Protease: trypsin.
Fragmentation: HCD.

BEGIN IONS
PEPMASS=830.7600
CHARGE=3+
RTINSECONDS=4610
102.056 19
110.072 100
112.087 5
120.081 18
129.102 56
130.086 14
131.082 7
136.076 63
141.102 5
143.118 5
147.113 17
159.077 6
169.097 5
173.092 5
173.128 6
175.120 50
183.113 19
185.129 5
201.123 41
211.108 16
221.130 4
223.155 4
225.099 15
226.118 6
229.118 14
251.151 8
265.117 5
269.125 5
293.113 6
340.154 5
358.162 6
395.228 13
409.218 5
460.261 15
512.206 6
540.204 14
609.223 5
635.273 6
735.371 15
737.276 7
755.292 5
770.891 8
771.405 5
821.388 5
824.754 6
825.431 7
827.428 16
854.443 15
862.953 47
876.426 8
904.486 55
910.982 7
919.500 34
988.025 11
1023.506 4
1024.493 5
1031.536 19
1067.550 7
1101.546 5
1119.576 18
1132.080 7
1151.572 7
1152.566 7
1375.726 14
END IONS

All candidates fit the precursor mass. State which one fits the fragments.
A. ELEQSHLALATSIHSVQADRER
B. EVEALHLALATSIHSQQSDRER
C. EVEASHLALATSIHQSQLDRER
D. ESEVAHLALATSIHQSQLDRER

It is C, EVEASHLALATSIHQSQLDRER.

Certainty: confident
Identified fragments: 102.056 (a1); 110.072 (immonium H); 112.087 (immonium R-17); 131.082 (int(AS-28)); 159.077 (int(AS)); 173.092 (int(AT)); 175.120 (y1); 185.129 (int(LA)); 201.123 (a2); 211.108 (b2-18); 223.155 (int(HL-28)); 225.099 (int(SH)); 229.118 (b2); 251.151 (int(HL)); 340.154 (b3-18); 358.162 (b3); 409.218 (int(ASHL)); 460.261 (y3); 635.273 (b6-18); 735.371 (y12(2+)); 770.891 (y13(2+)); 824.754 (precursor-18(3+)); 827.428 (y14(2+)); 854.443 (y15-17(2+)); 862.953 (y15(2+)); 910.982 (y16-17(2+)); 919.500 (y16(2+)); 988.025 (y17(2+)); 1031.536 (y8); 1151.572 (y9-17); 1152.566 (y9-17 13C)